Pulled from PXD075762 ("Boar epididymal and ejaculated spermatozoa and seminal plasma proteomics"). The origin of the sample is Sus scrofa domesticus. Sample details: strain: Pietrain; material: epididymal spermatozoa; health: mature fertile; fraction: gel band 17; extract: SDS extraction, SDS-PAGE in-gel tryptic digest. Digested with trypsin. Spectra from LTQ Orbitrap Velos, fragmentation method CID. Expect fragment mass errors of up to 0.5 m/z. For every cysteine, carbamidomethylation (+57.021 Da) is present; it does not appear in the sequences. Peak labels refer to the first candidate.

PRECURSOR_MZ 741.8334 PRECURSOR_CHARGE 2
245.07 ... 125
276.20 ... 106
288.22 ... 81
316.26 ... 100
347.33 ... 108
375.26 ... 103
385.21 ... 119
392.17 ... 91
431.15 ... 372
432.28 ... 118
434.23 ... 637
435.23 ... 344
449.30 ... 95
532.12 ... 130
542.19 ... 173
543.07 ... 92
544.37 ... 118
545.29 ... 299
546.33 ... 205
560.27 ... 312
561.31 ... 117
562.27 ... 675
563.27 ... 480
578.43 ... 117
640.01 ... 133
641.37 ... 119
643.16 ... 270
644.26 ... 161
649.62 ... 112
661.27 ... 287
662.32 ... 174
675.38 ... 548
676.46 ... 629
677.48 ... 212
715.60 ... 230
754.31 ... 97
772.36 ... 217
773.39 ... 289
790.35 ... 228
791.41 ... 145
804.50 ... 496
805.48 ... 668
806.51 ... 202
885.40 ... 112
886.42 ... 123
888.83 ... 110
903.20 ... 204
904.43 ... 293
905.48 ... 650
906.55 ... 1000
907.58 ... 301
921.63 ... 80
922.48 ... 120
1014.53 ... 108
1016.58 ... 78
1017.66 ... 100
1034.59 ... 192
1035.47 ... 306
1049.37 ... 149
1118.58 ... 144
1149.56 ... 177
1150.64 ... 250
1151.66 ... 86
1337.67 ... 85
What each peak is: y(2) at 276.20, y(3) at 347.33, y(4) at 434.23, y(5) at 562.27, y(6) at 675.38, y(7) at 804.50, y(8) at 905.48, y(9) at 1034.59, y(10) at 1149.56, b(4) at 449.30, b(8) at 921.63, b(9) at 1049.37, y(5)-NH3 at 545.29, y(9)-H2O at 1016.58, b(4)-H2O at 431.15, b(5)-H2O at 560.27, b(6)-H2O at 661.27, b(7)-H2O at 790.35, b(4)-H2O iso1 at 432.28, b(5)-H2O iso1 at 561.31, b(7)-H2O iso1 at 791.41
Best candidate: EGFDETEIQSAEK
Confidence in the match: 0.99
Alternatives: none
Mods: none | Elemental formula: C62H95N15O27 | Calculated monoisotopic mass: 1481.6522 Da | Precursor mass error: +0.0 ppm | Intensity explained: 39% | Cleavages seen: 9 of 12